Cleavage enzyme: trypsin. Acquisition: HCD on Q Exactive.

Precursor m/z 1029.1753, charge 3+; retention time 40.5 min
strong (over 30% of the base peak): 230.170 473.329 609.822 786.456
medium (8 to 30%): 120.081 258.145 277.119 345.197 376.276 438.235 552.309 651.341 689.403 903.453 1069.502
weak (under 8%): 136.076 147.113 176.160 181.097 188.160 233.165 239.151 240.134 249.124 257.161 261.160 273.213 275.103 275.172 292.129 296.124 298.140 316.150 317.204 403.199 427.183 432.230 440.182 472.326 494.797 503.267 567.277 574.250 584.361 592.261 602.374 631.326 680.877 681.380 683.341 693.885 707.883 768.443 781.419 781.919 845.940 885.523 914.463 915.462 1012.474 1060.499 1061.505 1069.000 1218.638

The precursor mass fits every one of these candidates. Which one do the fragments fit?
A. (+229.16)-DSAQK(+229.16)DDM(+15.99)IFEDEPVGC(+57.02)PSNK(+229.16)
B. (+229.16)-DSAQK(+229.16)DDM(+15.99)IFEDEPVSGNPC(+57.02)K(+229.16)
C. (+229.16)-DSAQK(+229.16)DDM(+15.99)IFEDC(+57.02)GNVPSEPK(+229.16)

Choice C, (+229.16)-DSAQK(+229.16)DDM(+15.99)IFEDC(+57.02)GNVPSEPK(+229.16). Ion matches (b and y): 10 for A, 10 for B and 15 for C.

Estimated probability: 0.99
Ion assignments: y1 (376.28); y2 (473.33); y3 (602.37); y4 (689.40); y5 (786.46); y6 (885.52); b1 (345.20); b2 (432.23); b3 (503.27); b4 (631.33); b5²⁺ (494.80); b6²⁺ (552.31); b7 (1218.64); b7²⁺ (609.82); b8²⁺ (683.34); y3-H2O (584.36); y5-H2O (768.44); a1 (317.20); int(IF-CO) (233.17); int(FE-CO) (249.12); int(IF) (261.16); int(FE) (277.12); immonium F (120.08); cleaved tag (230.17)